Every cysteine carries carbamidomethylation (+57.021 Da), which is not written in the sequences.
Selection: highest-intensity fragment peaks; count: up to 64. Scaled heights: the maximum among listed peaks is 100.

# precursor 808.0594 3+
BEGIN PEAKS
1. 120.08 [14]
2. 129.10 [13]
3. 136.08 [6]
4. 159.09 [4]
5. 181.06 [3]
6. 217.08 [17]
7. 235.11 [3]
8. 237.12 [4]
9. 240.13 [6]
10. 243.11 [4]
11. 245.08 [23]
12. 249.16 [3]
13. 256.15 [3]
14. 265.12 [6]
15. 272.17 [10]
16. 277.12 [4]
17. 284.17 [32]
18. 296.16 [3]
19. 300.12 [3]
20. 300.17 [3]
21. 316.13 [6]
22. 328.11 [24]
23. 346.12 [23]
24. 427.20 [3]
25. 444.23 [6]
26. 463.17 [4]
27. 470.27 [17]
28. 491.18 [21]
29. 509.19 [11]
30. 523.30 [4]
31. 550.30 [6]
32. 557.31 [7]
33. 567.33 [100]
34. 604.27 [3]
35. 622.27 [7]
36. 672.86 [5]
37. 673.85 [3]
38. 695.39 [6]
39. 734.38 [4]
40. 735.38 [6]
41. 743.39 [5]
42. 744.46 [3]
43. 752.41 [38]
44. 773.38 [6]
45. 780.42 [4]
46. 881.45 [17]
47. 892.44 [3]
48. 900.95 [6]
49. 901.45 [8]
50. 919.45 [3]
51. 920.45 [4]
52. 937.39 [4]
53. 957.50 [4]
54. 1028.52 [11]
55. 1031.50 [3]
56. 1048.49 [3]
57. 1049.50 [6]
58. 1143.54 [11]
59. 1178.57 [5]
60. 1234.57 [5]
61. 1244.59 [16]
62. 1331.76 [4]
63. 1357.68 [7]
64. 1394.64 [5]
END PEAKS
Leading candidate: DETYIWEKITDFEGQPPTPR - very strong, 99%
Mods: none | Formula: C110H160N26O36 | Mass error: +3.1 ppm | Explained intensity: 84% | Backbone bonds with an ion: 15 of 19 | Neutral mass: 2421.156 Da
Fragment annotation:
BEGIN PEAKS
1. 120.08 [14] imm F
2. 129.10 [13] unknown
3. 136.08 [6] imm Y
4. 159.09 [4] imm W
5. 181.06 [3] unknown
6. 217.08 [17] a2
7. 235.11 [3] unknown
8. 237.12 [4] TY-CO internal
9. 240.13 [6] unknown
10. 243.11 [4] unknown
11. 245.08 [23] b2
12. 249.16 [3] unknown
13. 256.15 [3] unknown
14. 265.12 [6] TY internal
15. 272.17 [10] y2
16. 277.12 [4] FE internal
17. 284.17 [32] y5^2
18. 296.16 [3] PPT internal
19. 300.12 [3] unknown
20. 300.17 [3] IW internal
21. 316.13 [6] WE internal
22. 328.11 [24] b3-H2O
23. 346.12 [23] b3
24. 427.20 [3] unknown
25. 444.23 [6] WEK internal
26. 463.17 [4] unknown
27. 470.27 [17] y4
28. 491.18 [21] b4-H2O
29. 509.19 [11] b4
30. 523.30 [4] unknown
31. 550.30 [6] y5-NH3
32. 557.31 [7] IWEK internal
33. 567.33 [100] y5
34. 604.27 [3] b5-H2O
35. 622.27 [7] b5
36. 672.86 [5] unknown
37. 673.85 [3] unknown
38. 695.39 [6] y6
39. 734.38 [4] y13-H2O^2
40. 735.38 [6] y7-NH3
41. 743.39 [5] y13^2
42. 744.46 [3] unknown
43. 752.41 [38] y7
44. 773.38 [6] unknown
45. 780.42 [4] unknown
46. 881.45 [17] y8
47. 892.44 [3] y15-NH3^2
48. 900.95 [6] y15^2
49. 901.45 [8] y15^2 iso1
50. 919.45 [3] unknown
51. 920.45 [4] unknown
52. 937.39 [4] b7
53. 957.50 [4] y16^2
54. 1028.52 [11] y9
55. 1031.50 [3] unknown
56. 1048.49 [3] unknown
57. 1049.50 [6] unknown
58. 1143.54 [11] y10
59. 1178.57 [5] b9
60. 1234.57 [5] unknown
61. 1244.59 [16] y11
62. 1331.76 [4] unknown
63. 1357.68 [7] y12
64. 1394.64 [5] b11
END PEAKS

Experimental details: Conditions of this sample: run type: standard. Tandem mass spectra were obtained by HCD. Origin: chemical peptide synthesis.